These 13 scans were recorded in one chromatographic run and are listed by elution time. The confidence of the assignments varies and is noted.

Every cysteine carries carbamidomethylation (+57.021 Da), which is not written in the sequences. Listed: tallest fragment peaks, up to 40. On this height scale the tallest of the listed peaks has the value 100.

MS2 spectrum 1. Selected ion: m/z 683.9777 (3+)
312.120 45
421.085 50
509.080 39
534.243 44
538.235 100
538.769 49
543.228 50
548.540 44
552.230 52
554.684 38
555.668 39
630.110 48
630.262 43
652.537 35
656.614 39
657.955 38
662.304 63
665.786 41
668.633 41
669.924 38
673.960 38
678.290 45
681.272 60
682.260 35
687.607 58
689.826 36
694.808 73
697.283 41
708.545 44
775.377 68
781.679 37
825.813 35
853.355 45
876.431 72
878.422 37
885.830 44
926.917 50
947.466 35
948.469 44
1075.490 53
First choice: TPSDHHNWQATLQNESGK
Conf.: 90%
Chemical formula: C86H128N28O31 | Cleavages seen: 5 of 17 | Stretches of unproven order: T1-Q9, N14-K18
Annotation:
534.243  y(5)
543.228  b(9)-H2O^2
552.230  b(9)^2
662.304  y(6)
678.290  precursor-NH3^3
694.808  b(12)^2
775.377  y(7)
876.431  y(8)
947.466  y(9)

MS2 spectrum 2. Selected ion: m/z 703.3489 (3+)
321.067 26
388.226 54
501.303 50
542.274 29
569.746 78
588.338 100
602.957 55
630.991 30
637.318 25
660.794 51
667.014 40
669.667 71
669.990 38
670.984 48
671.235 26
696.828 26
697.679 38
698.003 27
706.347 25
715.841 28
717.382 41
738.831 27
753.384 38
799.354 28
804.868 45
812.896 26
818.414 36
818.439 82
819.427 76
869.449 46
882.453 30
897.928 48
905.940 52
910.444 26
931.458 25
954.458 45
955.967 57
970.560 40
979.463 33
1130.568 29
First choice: TPVSEKVTKCCTESLVNR
Conf.: 90%
Chemical formula: C86H150N26O31S2 | Cleavages seen: 11 of 17 | Stretches of unproven order: S4-K9, N17-R18
Annotation:
388.226  y(3)
501.303  y(4)
569.746  y(9)^2
588.338  y(5)
637.318  y(16)^3
669.667  y(17)^3
697.679  precursor-NH3^3
717.382  y(6)
818.439  y(7)
905.940  y(15)^2
910.444  b(16)^2
970.560  b(9)
1130.568  b(10)

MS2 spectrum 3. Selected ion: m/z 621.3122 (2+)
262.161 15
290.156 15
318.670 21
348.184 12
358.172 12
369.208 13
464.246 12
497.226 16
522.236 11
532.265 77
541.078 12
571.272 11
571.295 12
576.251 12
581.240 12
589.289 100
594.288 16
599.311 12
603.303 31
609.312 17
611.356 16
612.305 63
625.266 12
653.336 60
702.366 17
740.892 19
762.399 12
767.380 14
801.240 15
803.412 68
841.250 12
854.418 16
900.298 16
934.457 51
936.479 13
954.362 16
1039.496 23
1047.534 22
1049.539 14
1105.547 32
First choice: HGLMTLGPSGSGK
Conf.: 99%
Chemical formula: C52H88N16O17S | Cleavages seen: 7 of 12 | Stretches of unproven order: H1-G2, P8-S9, G10-K13
Annotation:
290.156  b(3)-H2O
348.184  y(4)
369.208  TLGP internal
522.236  b(5)-H2O
532.265  y(6)
571.272  y(7)-H2O
589.289  y(7)
612.305  precursor-H2O^2
653.336  b(6)
702.366  y(8)
803.412  y(9)
934.457  y(10)
1047.534  y(11)

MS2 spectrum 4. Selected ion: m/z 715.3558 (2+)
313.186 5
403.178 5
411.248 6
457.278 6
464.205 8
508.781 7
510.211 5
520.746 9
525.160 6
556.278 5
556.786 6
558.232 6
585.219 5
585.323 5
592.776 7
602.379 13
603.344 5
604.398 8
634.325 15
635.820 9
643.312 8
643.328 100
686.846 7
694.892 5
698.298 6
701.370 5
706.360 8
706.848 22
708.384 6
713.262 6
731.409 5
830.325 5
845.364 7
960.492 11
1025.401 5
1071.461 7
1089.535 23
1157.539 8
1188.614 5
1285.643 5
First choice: GSPVEDNEKDLVK
Conf.: 99%
Chemical formula: C60H100N16O24 | Cleavages seen: 8 of 12 | Stretches of unproven order: D6-E8, K9-D10, V12-K13
Annotation:
592.776  b(11)^2
602.379  y(5)
634.325  y(11)-H2O^2
643.328  y(11)^2
686.846  y(12)^2
706.360  precursor-H2O^2
706.848  precursor-NH3^2
960.492  y(8)
1071.461  b(10)
1089.535  y(9)
1188.614  y(10)
1285.643  y(11)

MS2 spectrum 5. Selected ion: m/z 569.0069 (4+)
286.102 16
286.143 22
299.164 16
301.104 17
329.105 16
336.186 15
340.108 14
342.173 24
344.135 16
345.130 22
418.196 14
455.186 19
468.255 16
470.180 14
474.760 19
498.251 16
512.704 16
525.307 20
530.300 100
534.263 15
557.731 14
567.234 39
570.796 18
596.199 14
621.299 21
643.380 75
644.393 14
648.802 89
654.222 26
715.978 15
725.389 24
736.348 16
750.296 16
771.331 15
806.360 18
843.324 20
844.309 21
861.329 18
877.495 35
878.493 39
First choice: QM(+15.99)EKDETVGDCSPHIANIGR
Conf.: 60%
Next best: none of these (confidence 40%)
Annotation:
530.300  y(5)
643.380  y(6)
648.802  y(12)^2
861.329  b(7)-NH3
877.495  y(8)
878.493  y(8)+i

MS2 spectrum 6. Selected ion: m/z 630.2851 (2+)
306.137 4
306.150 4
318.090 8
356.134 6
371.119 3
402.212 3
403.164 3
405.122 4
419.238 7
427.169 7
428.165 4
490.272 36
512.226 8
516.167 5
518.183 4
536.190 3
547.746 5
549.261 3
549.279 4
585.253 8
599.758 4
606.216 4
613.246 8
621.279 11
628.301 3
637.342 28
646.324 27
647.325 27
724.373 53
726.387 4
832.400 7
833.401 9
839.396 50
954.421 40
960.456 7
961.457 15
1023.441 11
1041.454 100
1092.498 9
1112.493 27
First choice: (-17.03)-QGMGAWPTWSR
Conf.: 90%
Chemical formula: C57H78N16O15S | Cleavages seen: 4 of 10 | Stretches of unproven order: Q1-M3, G4-A5, T8-R11
Annotation:
549.279  y(4)
621.279  precursor-H2O^2
646.324  y(5)
832.400  y(6)
960.456  y(8)

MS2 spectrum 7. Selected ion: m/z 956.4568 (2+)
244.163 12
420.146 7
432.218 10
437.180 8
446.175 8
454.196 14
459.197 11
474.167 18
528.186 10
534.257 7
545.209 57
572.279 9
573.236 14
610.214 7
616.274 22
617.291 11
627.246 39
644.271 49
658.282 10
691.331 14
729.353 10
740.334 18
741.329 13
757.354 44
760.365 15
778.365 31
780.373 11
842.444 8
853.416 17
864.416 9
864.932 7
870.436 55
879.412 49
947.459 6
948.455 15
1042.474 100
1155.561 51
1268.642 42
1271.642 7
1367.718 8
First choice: ANQCAVLIYTSGTTGMPK
Conf.: 90%
Chemical formula: C81H134N22O27S2 | Cleavages seen: 10 of 17 | Stretches of unproven order: A1-C4, G12-T14, G15-M16, P17-K18
Annotation:
244.163  y(2)
432.218  y(4)
446.175  a(4)
459.197  QCAV internal
474.167  b(4)
528.186  b(5)-NH3
545.209  b(5)
617.291  y(6)-NH3
627.246  b(6)-NH3
644.271  b(6)
691.331  y(7)
740.334  b(7)-NH3
757.354  b(7)
760.365  y(8)-H2O
778.365  y(8)
842.444  a(8)
853.416  b(8)-NH3
870.436  b(8)
879.412  y(9)
947.459  precursor-H2O^2
1042.474  y(10)
1155.561  y(11)
1268.642  y(12)
1367.718  y(13)

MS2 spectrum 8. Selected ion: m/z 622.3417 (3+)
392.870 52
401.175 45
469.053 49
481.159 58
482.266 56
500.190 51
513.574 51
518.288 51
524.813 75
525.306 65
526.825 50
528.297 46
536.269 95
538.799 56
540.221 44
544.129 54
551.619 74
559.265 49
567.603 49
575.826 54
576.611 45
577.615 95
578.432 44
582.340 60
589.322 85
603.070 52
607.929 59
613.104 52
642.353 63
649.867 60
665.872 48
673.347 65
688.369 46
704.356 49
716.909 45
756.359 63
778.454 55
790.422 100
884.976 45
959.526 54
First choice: VGEHILKEGLTIWNQK
Conf.: 90%
Chemical formula: C85H137N23O24 | Cleavages seen: 4 of 15 | Stretches of unproven order: V1-E8, I12-K16
Annotation:
482.266  b(9)^2
536.269  y(9)-NH3^2
538.799  b(10)^2
589.322  b(11)^2
688.369  y(5)
959.526  y(8)

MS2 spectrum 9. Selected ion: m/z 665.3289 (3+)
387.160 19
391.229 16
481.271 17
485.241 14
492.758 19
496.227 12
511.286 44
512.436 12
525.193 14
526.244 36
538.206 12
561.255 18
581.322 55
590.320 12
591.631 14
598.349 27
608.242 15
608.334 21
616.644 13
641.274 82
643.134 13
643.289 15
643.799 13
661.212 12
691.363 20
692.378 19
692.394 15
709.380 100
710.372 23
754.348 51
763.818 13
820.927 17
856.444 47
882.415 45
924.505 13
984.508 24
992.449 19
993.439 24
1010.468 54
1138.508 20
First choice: TPPTLAQFQQQIDSYEK
Conf.: 99%
Chemical formula: C89H136N22O30 | Cleavages seen: 8 of 16 | Stretches of unproven order: T1-A6, S14-K17
Annotation:
526.244  y(4)
561.255  y(9)-NH3^2
581.322  b(6)
608.334  PPTLAQ internal
641.274  y(5)
643.289  y(10)^2
691.363  b(7)-H2O
709.380  b(7)
754.348  y(6)
856.444  b(8)
882.415  y(7)
984.508  b(9)
992.449  y(8)-H2O
993.439  y(8)-NH3
1010.468  y(8)
1138.508  y(9)

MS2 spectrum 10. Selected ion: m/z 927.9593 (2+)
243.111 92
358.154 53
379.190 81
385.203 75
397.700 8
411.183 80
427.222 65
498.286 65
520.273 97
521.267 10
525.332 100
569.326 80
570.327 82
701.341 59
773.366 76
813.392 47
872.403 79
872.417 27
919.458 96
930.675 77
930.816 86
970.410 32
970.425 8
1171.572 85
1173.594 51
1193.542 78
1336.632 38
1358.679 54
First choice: AALEAIDELDLFGAHGGR
Conf.: 90%
Chemical formula: C81H127N23O27 | Cleavages seen: 6 of 17 | Stretches of unproven order: A1-E4, A5-I6, L9-L11, F12-G13, A14-R18
Annotation:
385.203  b(4)
569.326  b(6)
701.341  y(7)
813.392  b(8)
919.458  precursor-NH3^2
1171.572  y(11)
1358.679  b(13)

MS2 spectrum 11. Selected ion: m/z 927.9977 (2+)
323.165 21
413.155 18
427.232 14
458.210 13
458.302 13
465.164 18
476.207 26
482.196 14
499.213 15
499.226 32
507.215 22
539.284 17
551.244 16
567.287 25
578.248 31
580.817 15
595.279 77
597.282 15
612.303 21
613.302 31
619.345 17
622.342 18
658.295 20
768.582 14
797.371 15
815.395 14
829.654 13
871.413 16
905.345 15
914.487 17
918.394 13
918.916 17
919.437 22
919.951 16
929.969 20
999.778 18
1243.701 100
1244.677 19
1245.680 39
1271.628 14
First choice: AANNGALPPDLSYIVLAR
Conf.: 60%
Next best: none of these (confidence 40%)
Annotation:
458.302  y(4)
482.196  b(6)-NH3
499.226  b(6)
595.279  b(7)-NH3
612.303  b(7)
1243.701  y(11)

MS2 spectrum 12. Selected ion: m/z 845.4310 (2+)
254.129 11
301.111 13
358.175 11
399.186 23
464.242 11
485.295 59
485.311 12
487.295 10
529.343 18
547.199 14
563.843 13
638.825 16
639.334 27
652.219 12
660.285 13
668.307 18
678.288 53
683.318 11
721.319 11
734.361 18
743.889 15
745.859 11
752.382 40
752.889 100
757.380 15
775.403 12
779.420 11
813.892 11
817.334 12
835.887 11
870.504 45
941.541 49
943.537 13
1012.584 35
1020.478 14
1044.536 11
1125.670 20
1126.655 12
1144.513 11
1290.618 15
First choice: NTMSMLAANNLLAGLR
Conf.: 90%
Chemical formula: C70H124N22O22S2 | Cleavages seen: 5 of 15 | Stretches of unproven order: N1-M5, N9-L11, L12-R16
Annotation:
529.343  y(5)
547.199  b(5)-H2O
660.285  b(6)-H2O
678.288  b(6)
779.420  y(15)-H2O^2
870.504  y(8)
941.541  y(9)
1012.584  y(10)
1125.670  y(11)
1144.513  b(11)-NH3

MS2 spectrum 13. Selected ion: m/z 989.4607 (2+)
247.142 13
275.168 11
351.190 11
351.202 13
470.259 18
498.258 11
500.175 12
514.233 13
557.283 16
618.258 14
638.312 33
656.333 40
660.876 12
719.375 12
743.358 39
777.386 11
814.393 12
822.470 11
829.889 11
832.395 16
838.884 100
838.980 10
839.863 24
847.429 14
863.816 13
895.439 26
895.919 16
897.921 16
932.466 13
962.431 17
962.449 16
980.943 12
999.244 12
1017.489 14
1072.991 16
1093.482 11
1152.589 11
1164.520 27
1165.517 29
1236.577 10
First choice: TSLPAWSAAMDAGLEAMQK
Conf.: 99%
Chemical formula: C85H136N22O28S2 | Cleavages seen: 11 of 18 | Stretches of unproven order: T1-S2, P4-A5, A12-G13, L14-M17, Q18-K19
Annotation:
275.168  y(2)
470.259  b(5)
638.312  b(6)-H2O
656.333  b(6)
719.375  y(6)
743.358  b(7)
814.393  b(8)
829.889  y(16)-H2O^2
838.884  y(16)^2
847.429  y(8)
895.439  y(17)^2
962.449  y(9)
980.943  precursor-NH3^2
1093.482  y(10)
1164.520  y(11)
1165.517  y(11)+i

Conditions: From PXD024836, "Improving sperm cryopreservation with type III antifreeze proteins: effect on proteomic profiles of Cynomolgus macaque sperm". Experimental condition: organism: Macaca fascicularis; material: sperm. Digest: trypsin. The spectra were recorded on timsTOF Pro.